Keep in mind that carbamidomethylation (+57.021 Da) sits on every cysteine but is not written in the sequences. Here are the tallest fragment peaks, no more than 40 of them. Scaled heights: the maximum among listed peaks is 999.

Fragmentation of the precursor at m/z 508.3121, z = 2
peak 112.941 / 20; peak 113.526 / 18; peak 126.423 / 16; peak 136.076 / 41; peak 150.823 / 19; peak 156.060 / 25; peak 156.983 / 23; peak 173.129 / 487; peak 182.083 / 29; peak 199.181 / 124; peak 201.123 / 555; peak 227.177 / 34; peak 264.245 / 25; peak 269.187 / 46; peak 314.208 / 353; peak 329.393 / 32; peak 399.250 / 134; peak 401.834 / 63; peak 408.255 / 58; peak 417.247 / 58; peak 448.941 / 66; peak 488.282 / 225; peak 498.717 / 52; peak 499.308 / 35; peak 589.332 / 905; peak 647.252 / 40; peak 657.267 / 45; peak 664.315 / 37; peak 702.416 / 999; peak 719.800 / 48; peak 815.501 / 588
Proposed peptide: SLILTALQ[Deamidated]R
How sure: 99%
Modifications: deamidation on Q8 | Mass error: +2.3 ppm | Explained intensity: 88% | Observed mass: 1014.610 Da | Order not shown by the fragments: S1-L2, L7-R9
Assignments:
peak 112.941 / 20 (unassigned); peak 113.526 / 18 (unassigned); peak 126.423 / 16 (unassigned); peak 136.076 / 41 (unassigned); peak 150.823 / 19 (unassigned); peak 156.060 / 25 (unassigned); peak 156.983 / 23 (unassigned); peak 173.129 / 487 (a(2)); peak 182.083 / 29 (unassigned); peak 199.181 / 124 (internal LI-CO); peak 201.123 / 555 (b(2)); peak 227.177 / 34 (internal LI); peak 264.245 / 25 (unassigned); peak 269.187 / 46 (unassigned); peak 314.208 / 353 (b(3)); peak 329.393 / 32 (unassigned); peak 399.250 / 134 (y(7)-H2O^2+); peak 401.834 / 63 (unassigned); peak 408.255 / 58 (y(7)^2+); peak 417.247 / 58 (y(3)); peak 448.941 / 66 (unassigned); peak 488.282 / 225 (y(4)); peak 498.717 / 52 (unassigned); peak 499.308 / 35 (precursor-H2O^2+); peak 589.332 / 905 (y(5)); peak 647.252 / 40 (unassigned); peak 657.267 / 45 (unassigned); peak 664.315 / 37 (unassigned); peak 702.416 / 999 (y(6)); peak 719.800 / 48 (unassigned); peak 815.501 / 588 (y(7))

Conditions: The origin of the sample is Homo sapiens. The digestion used trypsin. Which fragmentation method? HCD.